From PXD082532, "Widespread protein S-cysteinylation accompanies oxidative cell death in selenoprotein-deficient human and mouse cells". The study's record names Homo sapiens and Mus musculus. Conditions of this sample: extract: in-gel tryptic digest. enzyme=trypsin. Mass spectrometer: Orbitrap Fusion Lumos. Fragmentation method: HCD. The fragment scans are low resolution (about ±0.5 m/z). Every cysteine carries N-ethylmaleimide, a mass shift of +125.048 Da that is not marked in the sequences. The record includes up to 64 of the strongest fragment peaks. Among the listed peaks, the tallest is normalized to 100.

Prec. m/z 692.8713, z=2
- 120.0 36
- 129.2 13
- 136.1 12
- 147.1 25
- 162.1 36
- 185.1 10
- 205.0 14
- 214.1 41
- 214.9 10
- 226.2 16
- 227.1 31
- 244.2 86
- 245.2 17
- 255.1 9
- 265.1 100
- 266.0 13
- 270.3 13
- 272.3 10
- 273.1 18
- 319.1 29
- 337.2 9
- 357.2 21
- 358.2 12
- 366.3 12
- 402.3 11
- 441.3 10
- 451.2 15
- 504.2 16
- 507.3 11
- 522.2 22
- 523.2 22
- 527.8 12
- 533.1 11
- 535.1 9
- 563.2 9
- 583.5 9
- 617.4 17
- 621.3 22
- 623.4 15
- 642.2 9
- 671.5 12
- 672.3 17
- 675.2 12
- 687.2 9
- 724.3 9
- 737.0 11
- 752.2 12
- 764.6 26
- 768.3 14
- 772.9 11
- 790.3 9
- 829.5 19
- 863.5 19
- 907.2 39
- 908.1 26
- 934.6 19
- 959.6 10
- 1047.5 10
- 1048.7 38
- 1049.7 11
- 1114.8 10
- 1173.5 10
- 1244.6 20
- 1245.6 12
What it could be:
1. [+42.0106]-FM[+15.9949]NAVFFLLPK: 85%
Elemental formula: C69H101N13O15S; Theoretical neutral mass: 1383.7261 Da; Precursor error: +1.4 ppm; Intensity explained: 41%; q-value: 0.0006; Source protein: DNA-dependent protein kinase catalytic subunit (PRKDC, P78527); Position in protein: 2378-2388; Measured neutral mass: 1383.728 Da
What each peak is: {"244.2": "y2+", "1048.7": "y9+", "162.1": "a1+", "120.0": "imm F", "319.1": "b2-H2O+", "764.6": "y6+", "147.1": "y1+", "522.2": "b4+", "621.3": "b5+", "357.2": "y3+", "863.5": "y7+", "934.6": "y8+", "617.4": "y5+", "226.2": "y2-H2O+", "504.2": "b4-H2O+", "451.2": "b3+", "768.3": "b6+", "129.2": "y1-H2O+", "1049.7": "y9+ 13C", "337.2": "b2+"}